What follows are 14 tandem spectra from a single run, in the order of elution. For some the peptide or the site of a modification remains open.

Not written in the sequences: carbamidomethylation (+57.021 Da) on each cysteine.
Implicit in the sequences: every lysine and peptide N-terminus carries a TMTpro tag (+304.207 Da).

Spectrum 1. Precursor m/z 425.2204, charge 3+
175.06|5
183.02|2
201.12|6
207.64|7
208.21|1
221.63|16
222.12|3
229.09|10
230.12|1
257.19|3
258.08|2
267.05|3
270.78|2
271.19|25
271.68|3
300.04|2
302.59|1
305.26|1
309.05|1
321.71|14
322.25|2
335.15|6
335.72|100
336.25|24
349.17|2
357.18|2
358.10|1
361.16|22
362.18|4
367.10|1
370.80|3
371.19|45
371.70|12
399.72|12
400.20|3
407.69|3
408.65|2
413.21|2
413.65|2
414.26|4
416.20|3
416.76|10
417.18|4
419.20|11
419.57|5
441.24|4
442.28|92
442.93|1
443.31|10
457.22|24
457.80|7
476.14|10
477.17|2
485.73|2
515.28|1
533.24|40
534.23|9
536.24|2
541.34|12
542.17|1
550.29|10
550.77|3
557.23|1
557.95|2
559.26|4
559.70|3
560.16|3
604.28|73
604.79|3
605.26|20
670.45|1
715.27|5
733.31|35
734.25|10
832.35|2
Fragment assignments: 175.06 (y1); 361.16 (y3); 476.14 (y4); 533.24 (y5); 267.05 (y5²⁺); 604.28 (y6); 733.31 (y7); 832.35 (y8); 416.76 (y8²⁺); 442.28 (b1); 221.63 (b1²⁺); 541.34 (b2); 271.19 (b2²⁺); 335.72 (b3²⁺); 371.19 (b4²⁺); 399.72 (b5²⁺); 457.22 (b6²⁺); 485.73 (b7²⁺); 550.29 (b8²⁺); 715.27 (y7-H2O); 414.26 (a1); 419.20 (precursor-H2O³⁺); 477.17 (y4 isotope); 534.23 (y5 isotope); 542.17 (b2 isotope); 734.25 (y7 isotope)
First choice: HVEAGN(deam)GER (confidence 0.98)
Monoisotopic mass: 1272.6383 Da
Share of listed intensity explained: 74%
Backbone bonds with an ion: 8 of 8
Species: Streptomyces formicae

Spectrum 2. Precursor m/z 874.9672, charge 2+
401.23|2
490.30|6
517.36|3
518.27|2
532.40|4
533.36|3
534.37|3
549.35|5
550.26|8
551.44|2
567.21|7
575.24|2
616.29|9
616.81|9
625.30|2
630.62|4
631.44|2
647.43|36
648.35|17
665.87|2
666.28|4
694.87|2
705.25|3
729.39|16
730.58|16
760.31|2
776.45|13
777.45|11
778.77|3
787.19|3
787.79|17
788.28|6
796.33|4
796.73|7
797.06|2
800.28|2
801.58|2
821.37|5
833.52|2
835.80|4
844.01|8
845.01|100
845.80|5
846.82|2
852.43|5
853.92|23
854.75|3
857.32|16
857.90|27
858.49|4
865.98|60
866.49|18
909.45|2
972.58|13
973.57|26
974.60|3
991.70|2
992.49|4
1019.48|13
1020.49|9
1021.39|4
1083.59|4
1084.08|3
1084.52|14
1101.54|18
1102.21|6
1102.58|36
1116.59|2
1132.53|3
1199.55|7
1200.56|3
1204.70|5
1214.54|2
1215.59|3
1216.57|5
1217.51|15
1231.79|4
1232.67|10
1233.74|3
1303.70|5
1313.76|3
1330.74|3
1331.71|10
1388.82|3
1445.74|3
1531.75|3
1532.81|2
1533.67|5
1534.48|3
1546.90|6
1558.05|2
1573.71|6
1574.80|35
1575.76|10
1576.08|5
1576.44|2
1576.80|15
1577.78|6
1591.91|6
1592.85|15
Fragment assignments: 517.36 (y5); 616.29 (y6); 729.39 (y7); 972.58 (y10); 1101.54 (y11); 1216.57 (y12); 532.40 (b2); 647.43 (b3); 776.45 (b4); 833.52 (b5); 1019.48 (b7); 1132.53 (b8); 1231.79 (b9); 1330.74 (b10); 401.23 (y4-NH3); 1083.59 (y11-H2O); 1084.52 (y11-NH3); 1199.55 (y12-NH3); 1214.54 (b9-NH3); 1313.76 (b10-NH3); 648.35 (b3 isotope); 1020.49 (b7 isotope); 1200.56 (y12-NH3 isotope)
First choice: ARDEGGELVVGGER picked at isotope +1 (confidence 0.99)
Monoisotopic mass: 1746.9185 Da
Share of listed intensity explained: 23%
Backbone bonds with an ion: 8 of 13
Species: Streptomyces formicae

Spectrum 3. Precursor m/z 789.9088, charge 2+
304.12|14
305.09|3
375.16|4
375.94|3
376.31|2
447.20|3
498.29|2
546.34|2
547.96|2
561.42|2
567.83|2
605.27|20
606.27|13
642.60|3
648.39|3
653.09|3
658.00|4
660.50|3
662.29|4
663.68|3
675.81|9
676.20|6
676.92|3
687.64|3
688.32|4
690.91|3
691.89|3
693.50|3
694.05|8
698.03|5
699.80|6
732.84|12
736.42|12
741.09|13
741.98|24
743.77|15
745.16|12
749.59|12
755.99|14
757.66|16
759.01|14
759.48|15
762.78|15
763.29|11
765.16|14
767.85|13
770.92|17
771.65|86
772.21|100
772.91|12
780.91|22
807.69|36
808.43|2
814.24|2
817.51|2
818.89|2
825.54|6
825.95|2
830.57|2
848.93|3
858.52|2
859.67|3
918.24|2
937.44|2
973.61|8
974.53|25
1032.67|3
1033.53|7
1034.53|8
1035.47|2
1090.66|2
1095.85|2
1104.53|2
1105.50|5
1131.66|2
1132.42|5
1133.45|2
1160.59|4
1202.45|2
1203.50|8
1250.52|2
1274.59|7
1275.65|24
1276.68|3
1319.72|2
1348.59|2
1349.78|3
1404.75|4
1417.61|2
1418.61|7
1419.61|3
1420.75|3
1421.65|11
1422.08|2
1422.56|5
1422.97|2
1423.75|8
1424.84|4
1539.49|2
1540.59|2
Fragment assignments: 304.12 (y2); 605.27 (y5); 447.20 (b2); 561.42 (b4); 660.50 (b5); 759.48 (b6); 858.52 (b7); 973.61 (b8); 1274.59 (b11)
First choice: AAGGVVVDGEDER picked at isotope +1 (confidence 0.75)

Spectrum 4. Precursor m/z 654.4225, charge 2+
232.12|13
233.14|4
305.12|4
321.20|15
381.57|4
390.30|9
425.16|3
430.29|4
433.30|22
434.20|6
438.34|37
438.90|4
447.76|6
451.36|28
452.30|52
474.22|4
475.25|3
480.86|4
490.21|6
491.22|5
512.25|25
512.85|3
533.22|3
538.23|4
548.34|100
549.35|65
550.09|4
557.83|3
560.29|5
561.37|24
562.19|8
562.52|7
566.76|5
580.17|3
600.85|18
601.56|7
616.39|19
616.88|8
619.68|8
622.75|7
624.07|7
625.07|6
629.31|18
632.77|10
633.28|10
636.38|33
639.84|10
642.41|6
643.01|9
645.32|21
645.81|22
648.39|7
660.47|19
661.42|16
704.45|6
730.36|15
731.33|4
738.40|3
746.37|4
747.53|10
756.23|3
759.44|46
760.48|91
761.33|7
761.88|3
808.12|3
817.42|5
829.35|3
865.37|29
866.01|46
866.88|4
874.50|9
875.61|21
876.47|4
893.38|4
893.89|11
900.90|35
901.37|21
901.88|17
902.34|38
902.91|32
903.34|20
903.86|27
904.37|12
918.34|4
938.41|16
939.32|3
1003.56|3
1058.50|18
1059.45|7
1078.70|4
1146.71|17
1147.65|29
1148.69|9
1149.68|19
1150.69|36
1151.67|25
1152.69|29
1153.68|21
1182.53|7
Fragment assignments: 451.36 (y1); 548.34 (y2); 874.50 (y6); 433.30 (b1); 561.37 (b3); 660.47 (b4); 759.44 (b5); 642.41 (b4-H2O); 434.20 (b1 isotope); 562.19 (b3 isotope)
First choice: QGAVVPK picked at isotope +1 (confidence 0.98)
Monoisotopic mass: 1305.8266 Da
Share of listed intensity explained: 17%
Backbone bonds with an ion: 5 of 6
Species: Streptomyces formicae

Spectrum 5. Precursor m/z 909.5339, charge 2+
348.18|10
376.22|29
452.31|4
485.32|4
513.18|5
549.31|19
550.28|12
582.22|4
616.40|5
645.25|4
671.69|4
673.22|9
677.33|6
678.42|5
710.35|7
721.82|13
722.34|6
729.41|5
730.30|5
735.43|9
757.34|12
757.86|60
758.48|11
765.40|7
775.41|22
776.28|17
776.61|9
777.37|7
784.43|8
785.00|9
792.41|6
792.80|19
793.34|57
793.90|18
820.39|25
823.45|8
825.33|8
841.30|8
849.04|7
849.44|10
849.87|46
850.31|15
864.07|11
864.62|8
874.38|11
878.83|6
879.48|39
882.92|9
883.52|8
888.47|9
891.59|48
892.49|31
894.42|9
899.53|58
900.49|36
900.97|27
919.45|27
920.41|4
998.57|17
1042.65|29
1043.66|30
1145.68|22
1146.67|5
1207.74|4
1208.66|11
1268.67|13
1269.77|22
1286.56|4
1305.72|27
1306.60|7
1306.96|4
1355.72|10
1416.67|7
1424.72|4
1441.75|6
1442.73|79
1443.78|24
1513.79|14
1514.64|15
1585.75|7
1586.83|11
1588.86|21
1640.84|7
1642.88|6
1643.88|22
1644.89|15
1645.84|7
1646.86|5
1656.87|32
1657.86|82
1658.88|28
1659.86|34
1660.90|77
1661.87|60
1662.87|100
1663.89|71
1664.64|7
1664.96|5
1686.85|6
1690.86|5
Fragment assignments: 549.31 (y4); 775.41 (y6); 1207.74 (y7); 1441.75 (y9); 376.22 (b1); 1042.65 (b4); 1268.67 (b6); 1642.88 (b9); 757.34 (y6-H2O); 1424.72 (y9-NH3); 348.18 (a1); 582.22 (a3); 899.53 (precursor-H2O²⁺)
First choice: ASFKPEFLNR picked at isotope +1 (confidence 0.85)
Monoisotopic mass: 1816.0492 Da
Share of listed intensity explained: 12%
Backbone bonds with an ion: 5 of 9
Species: Streptomyces formicae

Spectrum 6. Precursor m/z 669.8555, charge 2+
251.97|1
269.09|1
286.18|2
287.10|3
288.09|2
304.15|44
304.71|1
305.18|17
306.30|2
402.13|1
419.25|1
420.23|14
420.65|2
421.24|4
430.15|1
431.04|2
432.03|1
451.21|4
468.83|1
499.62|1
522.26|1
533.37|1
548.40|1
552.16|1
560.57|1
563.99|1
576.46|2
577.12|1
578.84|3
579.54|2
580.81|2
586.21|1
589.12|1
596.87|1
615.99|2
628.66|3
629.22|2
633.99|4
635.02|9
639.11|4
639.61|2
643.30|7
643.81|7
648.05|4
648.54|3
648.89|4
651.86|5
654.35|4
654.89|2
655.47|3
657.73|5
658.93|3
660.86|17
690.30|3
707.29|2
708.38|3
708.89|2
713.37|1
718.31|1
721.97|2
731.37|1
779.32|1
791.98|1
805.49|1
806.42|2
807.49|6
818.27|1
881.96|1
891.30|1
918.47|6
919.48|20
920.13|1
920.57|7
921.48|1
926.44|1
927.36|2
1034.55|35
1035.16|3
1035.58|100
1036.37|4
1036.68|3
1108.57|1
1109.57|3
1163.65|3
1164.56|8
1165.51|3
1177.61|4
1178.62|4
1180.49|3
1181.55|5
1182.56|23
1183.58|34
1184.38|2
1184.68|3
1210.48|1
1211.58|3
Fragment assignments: 304.15 (y2); 918.47 (y7); 420.23 (b1); 806.42 (b4); 919.48 (b5); 1034.55 (b6); 1163.65 (b7); 287.10 (y2-NH3)
First choice: DWTVLDER picked at isotope +1 (confidence 0.98)
Monoisotopic mass: 1336.6948 Da
Share of listed intensity explained: 24%
Backbone bonds with an ion: 5 of 7
Species: Streptomyces formicae

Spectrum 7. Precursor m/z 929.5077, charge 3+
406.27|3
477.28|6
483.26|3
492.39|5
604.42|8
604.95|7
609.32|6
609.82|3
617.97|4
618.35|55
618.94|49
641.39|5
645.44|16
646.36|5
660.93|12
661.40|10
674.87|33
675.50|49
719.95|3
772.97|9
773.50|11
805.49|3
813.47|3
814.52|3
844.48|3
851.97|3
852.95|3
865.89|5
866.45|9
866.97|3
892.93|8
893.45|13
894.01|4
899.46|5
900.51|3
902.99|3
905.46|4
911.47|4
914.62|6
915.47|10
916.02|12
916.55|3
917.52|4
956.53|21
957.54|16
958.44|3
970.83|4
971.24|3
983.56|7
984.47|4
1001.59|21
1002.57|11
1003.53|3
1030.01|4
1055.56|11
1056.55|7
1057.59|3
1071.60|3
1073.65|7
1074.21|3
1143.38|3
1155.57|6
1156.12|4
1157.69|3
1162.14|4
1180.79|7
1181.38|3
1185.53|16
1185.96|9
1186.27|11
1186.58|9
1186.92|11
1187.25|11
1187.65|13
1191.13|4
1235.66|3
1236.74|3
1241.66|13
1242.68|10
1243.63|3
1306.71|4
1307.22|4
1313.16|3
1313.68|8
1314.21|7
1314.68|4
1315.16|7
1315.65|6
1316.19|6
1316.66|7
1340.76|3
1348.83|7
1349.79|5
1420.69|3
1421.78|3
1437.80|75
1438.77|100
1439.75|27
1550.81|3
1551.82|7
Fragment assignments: 641.39 (y6); 1438.77 (y14); 719.95 (y14²⁺); 1551.82 (y15); 893.45 (y17²⁺); 1071.60 (y21²⁺); 1191.13 (y24²⁺); 406.27 (b1); 477.28 (b2); 645.44 (b4); 813.47 (b6); 914.62 (b7); 1001.59 (b8); 1235.66 (b10); 618.35 (b10²⁺); 1348.83 (b11); 674.87 (b11²⁺); 772.97 (b13²⁺); 866.45 (b14²⁺); 916.02 (b15²⁺); 1073.65 (b19²⁺); 1157.69 (b21²⁺); 1306.71 (b24²⁺); 983.56 (b8-H2O); 646.36 (b4 isotope); 984.47 (b8-H2O isotope); 1002.57 (b8 isotope); 1236.74 (b10 isotope); 1349.79 (b11 isotope); 1439.75 (y14 isotope)
First choice: TAPAPATSPHLPVWVGGN(deam)SPAAQVR (confidence 0.50); TAPAPATSPHLPVWVGGNSPAAQVR picked at isotope +1 (confidence 0.40)
The 1 Da shift has two readings: isotope or deamidation.
Species: Streptomyces formicae

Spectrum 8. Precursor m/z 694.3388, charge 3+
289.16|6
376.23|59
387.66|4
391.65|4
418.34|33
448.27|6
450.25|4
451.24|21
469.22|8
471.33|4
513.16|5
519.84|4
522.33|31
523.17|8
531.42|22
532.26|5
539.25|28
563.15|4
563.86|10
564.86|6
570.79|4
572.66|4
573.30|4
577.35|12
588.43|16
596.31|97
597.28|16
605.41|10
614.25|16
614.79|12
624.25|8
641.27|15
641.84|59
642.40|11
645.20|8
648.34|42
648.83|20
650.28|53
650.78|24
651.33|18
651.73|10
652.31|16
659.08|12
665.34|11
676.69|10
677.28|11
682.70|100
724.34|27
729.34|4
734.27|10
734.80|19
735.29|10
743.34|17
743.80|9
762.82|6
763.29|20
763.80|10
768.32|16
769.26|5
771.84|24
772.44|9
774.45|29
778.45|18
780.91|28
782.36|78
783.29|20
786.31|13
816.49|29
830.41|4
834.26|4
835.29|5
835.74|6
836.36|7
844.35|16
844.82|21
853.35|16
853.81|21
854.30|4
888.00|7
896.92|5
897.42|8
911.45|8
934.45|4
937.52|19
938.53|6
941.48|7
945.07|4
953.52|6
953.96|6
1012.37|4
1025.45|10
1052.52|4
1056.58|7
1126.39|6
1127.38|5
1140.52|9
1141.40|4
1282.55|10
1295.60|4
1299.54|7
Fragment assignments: 289.16 (y2); 376.23 (y3); 539.25 (y4); 596.31 (y5); 782.36 (y6); 911.45 (y7); 1025.45 (y8); 513.16 (y8²⁺); 1140.52 (y9); 570.79 (y9²⁺); 418.34 (b1); 531.42 (b2); 588.43 (b3); 778.45 (b4); 941.48 (b5); 1056.58 (b6); 650.28 (b8²⁺); 743.34 (b9²⁺); 771.84 (b10²⁺); 853.35 (b11²⁺); 896.92 (b12²⁺); 953.96 (b13²⁺); 888.00 (b12-H2O²⁺); 945.07 (b13-H2O²⁺); 532.26 (b2 isotope); 597.28 (y5 isotope); 783.29 (y6 isotope); 1141.40 (y9 isotope)
First choice: ILGW(kyn)YDNEWGYSNR (confidence 0.80)

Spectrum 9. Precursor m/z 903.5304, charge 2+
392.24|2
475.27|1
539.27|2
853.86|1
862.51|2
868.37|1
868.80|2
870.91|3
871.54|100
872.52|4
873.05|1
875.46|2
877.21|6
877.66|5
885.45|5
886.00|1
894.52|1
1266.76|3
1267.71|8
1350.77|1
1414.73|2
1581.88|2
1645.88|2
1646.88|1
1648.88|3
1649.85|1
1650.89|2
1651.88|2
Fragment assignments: 1266.76 (y12); 392.24 (b1)
First choice: SM(ox)PPSTLTLLGLVR picked at isotope +1 (confidence 0.30)

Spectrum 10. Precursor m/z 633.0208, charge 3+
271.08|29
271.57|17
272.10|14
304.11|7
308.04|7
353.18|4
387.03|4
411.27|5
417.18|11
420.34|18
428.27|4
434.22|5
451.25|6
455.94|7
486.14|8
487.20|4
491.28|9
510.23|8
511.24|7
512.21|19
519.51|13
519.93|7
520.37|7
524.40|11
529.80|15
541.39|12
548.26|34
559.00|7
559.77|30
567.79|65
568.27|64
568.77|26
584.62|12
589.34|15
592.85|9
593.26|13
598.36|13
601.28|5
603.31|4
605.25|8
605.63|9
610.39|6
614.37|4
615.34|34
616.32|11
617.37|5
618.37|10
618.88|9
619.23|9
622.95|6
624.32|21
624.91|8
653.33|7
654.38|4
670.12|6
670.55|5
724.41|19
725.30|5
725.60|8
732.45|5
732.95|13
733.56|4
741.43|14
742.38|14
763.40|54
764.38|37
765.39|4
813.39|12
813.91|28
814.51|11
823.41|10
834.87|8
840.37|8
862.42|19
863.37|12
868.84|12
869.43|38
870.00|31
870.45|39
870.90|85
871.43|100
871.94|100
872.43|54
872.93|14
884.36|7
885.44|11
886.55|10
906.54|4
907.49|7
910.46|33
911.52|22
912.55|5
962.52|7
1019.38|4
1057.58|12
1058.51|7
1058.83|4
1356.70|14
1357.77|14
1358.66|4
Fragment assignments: 428.27 (y3); 541.39 (y4); 741.43 (y6); 840.37 (y7); 567.79 (y9²⁺); 732.45 (y12²⁺); 434.22 (b1); 763.40 (b4); 910.46 (b5); 1057.58 (b6); 614.37 (b8²⁺); 1356.70 (b9); 813.91 (b11²⁺); 862.42 (b12²⁺); 524.40 (y4-NH3); 653.33 (y5-NH3); 654.38 (y5-NH3 isotope); 911.52 (b5 isotope); 1058.51 (b6 isotope); 1357.77 (b9 isotope)
First choice: ETLDFFVAELRPR (confidence 0.99)
Monoisotopic mass: 1896.0430 Da
Share of listed intensity explained: 21%
Backbone bonds with an ion: 10 of 12
Species: Streptomyces formicae

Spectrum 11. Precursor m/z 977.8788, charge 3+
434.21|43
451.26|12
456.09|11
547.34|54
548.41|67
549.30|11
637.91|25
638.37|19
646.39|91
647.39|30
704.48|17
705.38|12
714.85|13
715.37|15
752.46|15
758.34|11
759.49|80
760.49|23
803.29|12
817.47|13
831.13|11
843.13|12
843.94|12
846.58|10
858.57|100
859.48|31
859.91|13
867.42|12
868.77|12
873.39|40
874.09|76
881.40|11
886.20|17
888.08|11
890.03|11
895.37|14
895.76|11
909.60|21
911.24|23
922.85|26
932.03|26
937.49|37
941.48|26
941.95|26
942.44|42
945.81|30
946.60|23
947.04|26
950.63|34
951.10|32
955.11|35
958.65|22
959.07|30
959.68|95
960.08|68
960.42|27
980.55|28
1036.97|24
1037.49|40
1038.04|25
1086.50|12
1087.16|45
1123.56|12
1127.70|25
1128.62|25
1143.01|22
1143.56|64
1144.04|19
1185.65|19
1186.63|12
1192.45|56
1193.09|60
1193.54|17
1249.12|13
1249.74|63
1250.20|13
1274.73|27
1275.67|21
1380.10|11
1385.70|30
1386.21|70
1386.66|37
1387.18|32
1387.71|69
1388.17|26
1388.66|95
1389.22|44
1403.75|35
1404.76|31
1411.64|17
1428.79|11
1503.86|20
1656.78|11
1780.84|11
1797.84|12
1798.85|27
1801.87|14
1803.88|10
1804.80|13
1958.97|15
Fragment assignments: 451.26 (y1); 548.41 (y2); 704.48 (y3); 817.47 (y4); 980.55 (y5); 1127.70 (y6); 1274.73 (y7); 637.91 (y7²⁺); 1403.75 (y8); 873.39 (y11²⁺); 1037.49 (y14²⁺); 1086.50 (y15²⁺); 1143.56 (y16²⁺); 1193.09 (y17²⁺); 1249.12 (y18²⁺); 434.21 (b1); 547.34 (b2); 646.39 (b3); 759.49 (b4); 858.57 (b5); 1185.65 (b8); 1428.79 (b10); 715.37 (b10²⁺); 1656.78 (b12); 1803.88 (b13); 549.30 (y2 isotope); 647.39 (b3 isotope); 760.49 (b4 isotope); 859.48 (b5 isotope); 1186.63 (b8 isotope); 1275.67 (y7 isotope); 1404.76 (y8 isotope); 1804.80 (b13 isotope)
First choice: ELVLVDPDNEVEFFYLRPK picked at isotope +1 (confidence 0.99)
Monoisotopic mass: 2929.6086 Da
Share of listed intensity explained: 37%
Backbone bonds with an ion: 15 of 18
Species: Streptomyces formicae

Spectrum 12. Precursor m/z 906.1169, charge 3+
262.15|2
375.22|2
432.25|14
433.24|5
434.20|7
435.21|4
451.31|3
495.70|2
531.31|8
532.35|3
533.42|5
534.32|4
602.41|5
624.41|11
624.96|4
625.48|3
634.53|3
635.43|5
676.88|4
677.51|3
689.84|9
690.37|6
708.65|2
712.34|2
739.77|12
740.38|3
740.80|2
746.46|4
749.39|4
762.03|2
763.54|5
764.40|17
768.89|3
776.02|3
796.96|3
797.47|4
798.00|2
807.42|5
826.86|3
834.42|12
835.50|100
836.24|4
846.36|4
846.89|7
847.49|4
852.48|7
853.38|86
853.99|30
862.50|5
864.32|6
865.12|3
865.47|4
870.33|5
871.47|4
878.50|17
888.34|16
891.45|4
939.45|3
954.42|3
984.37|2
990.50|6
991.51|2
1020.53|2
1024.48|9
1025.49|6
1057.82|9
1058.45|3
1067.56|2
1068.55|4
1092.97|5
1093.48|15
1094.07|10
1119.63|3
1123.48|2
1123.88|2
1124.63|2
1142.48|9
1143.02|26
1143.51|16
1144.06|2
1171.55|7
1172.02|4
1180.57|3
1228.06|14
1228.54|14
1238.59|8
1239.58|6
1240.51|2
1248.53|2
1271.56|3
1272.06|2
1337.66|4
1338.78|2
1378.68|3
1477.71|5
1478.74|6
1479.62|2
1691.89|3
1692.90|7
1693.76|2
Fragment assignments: 262.15 (y2); 432.25 (y4); 531.31 (y5); 602.41 (y6); 749.39 (y7); 1024.48 (y9); 1123.48 (y10); 1238.59 (y11); 1337.66 (y12); 891.45 (b6); 990.50 (b7); 1119.63 (b8); 1248.53 (b9); 1478.74 (b11); 739.77 (b11²⁺); 797.47 (b12²⁺); 1692.90 (b13); 1057.82 (b16²⁺); 1093.48 (b17²⁺); 1143.02 (b18²⁺); 1171.55 (b19²⁺); 1228.06 (b20²⁺); 433.24 (y4 isotope); 532.35 (y5 isotope); 991.51 (b7 isotope); 1025.49 (y9 isotope); 1239.58 (y11 isotope); 1338.78 (y12 isotope); 1479.62 (b11 isotope); 1693.76 (b13 isotope)
First choice: SEALGEVQ(deam)EMVDVCDFAVGLSR (confidence 0.80); SEALGEVQEMVDVCDFAVGLSR picked at isotope +1 (confidence 0.10)
The 1 Da shift has two readings: isotope or deamidation.
Species: Streptomyces formicae

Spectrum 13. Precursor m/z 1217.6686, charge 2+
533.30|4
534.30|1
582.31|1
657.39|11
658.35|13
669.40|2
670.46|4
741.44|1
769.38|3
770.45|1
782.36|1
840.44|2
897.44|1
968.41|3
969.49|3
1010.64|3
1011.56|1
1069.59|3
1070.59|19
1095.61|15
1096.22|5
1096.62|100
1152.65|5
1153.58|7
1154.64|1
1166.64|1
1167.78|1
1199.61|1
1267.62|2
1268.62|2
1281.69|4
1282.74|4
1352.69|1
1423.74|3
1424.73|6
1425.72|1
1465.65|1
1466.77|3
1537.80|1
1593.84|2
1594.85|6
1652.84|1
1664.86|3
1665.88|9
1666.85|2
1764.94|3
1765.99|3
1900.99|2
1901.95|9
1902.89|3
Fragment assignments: 582.31 (y4); 669.40 (y5); 782.36 (y6); 968.41 (y7); 1152.65 (y9); 1423.74 (y12); 1593.84 (y14); 1664.86 (y15); 1900.99 (y17); 533.30 (b2); 670.46 (b3); 769.38 (b4); 840.44 (b5); 897.44 (b6); 1010.64 (b7); 1166.64 (b9); 1281.69 (b10); 1352.69 (b11); 1764.94 (b14); 534.30 (b2 isotope); 770.45 (b4 isotope); 1011.56 (b7 isotope); 1167.78 (b9 isotope); 1282.74 (b10 isotope); 1765.99 (b14 isotope)
First choice: LDHVAGLGVDAIWLSPFYR picked at isotope +1 (confidence 0.90)
Monoisotopic mass: 2432.3177 Da
Share of listed intensity explained: 21%
Backbone bonds with an ion: 13 of 18
Species: Streptomyces formicae

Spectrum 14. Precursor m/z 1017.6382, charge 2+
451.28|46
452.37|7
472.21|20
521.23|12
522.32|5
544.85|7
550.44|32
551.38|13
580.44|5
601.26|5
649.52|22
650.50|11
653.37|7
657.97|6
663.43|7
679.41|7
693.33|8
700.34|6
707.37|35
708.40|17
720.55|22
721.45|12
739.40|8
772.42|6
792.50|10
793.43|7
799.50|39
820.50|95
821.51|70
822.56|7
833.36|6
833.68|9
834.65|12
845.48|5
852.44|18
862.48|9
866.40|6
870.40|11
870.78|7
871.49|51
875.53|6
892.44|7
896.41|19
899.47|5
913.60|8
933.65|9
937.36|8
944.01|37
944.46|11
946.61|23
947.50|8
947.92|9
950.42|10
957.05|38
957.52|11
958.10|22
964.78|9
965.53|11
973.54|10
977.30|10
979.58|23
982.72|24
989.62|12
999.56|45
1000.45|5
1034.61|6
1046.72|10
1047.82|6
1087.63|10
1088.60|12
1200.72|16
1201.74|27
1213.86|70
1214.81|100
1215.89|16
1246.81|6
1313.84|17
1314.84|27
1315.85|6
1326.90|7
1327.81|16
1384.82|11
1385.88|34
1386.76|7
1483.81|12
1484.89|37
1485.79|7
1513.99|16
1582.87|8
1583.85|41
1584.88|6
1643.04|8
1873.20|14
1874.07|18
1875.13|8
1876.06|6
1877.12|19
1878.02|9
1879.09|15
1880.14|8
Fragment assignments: 451.28 (y1); 550.44 (y2); 649.52 (y3); 720.55 (y4); 833.68 (y5); 946.61 (y6); 1213.86 (y9); 1326.90 (y10); 521.23 (b2); 707.37 (b3); 820.50 (b4); 1087.63 (b7); 1200.72 (b8); 1313.84 (b9); 1384.82 (b10); 1483.81 (b11); 1582.87 (b12); 899.47 (b5-H2O); 679.41 (a3); 792.50 (a4); 452.37 (y1 isotope); 522.32 (b2 isotope); 551.38 (y2 isotope); 650.50 (y3 isotope); 708.40 (b3 isotope); 721.45 (y4 isotope); 947.50 (y6 isotope)
First choice: SEWLPVALLAVVK picked at isotope +1 (confidence 0.99)
Monoisotopic mass: 2032.2582 Da
Share of listed intensity explained: 32%
Backbone bonds with an ion: 9 of 12

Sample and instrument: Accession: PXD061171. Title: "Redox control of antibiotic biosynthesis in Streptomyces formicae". Source organism: Streptomyces formicae. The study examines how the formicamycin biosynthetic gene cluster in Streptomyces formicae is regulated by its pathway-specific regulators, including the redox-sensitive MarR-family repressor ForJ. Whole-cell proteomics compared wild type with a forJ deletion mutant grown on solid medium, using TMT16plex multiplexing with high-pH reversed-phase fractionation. Sample conditions: material: whole-cell biomass; medium: SFM agar; time: 5 days growth. Peptides were produced with trypsin as the protease. Fragmentation: CID; instrument: Orbitrap Eclipse. MS2 resolution: low (0.5 m/z tolerance).